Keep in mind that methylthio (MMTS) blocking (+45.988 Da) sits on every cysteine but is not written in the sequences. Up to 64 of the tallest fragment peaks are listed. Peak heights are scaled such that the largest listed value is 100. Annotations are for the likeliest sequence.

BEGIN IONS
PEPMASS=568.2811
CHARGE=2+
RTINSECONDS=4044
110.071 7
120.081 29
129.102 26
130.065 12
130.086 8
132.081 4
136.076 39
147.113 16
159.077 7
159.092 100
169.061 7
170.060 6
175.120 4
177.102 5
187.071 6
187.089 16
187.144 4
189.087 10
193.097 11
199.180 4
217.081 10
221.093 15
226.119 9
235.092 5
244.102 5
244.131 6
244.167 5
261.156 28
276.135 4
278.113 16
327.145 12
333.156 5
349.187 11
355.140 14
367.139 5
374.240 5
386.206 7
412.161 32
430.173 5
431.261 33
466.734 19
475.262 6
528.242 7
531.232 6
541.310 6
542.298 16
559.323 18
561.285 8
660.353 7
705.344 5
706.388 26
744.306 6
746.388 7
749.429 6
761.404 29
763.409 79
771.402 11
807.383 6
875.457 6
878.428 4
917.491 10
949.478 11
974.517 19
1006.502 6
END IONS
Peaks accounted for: 147.113 y1; 261.156 y2; 374.240 y3; 431.261 y4; 559.323 y5; 706.388 y6; 763.409 y7; 949.478 y8; 1006.502 y9; 187.071 b2; 430.173 b4; 129.102 y1-H2O; 130.086 y1-NH3; 244.131 y2-NH3; 542.298 y5-NH3; 746.388 y7-NH3; 466.734 y8-NH3^2; 169.061 b2-H2O; 355.140 b3-H2O; 412.161 b4-H2O; 744.306 b7-H2O; 159.077 a2; 276.135 FQ internal; 333.156 GFQ internal; 120.081 F immonium; 159.092 W immonium
Proposed peptide: EGWGFQGLNK (confident, 99%)
Mods: none; Elemental formula: C52H74N14O15; Monoisotopic mass: 1134.5458 Da; Matched intensity: 59%; Bonds covered: 9 of 9; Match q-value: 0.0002; Species: Rattus norvegicus; Observed mass: 1134.548 Da; Residues whose order the peaks leave open: none

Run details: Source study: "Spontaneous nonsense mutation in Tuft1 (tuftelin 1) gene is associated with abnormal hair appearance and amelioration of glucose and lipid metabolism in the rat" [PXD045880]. Species of origin: Rattus norvegicus. Sample details: strain: BXH6 recombinant inbred; material: liver; genotype: wild type. Proteins were proteolysed with trypsin. Spectra were acquired by HCD fragmentation; the instrument was Orbitrap Exploris 480.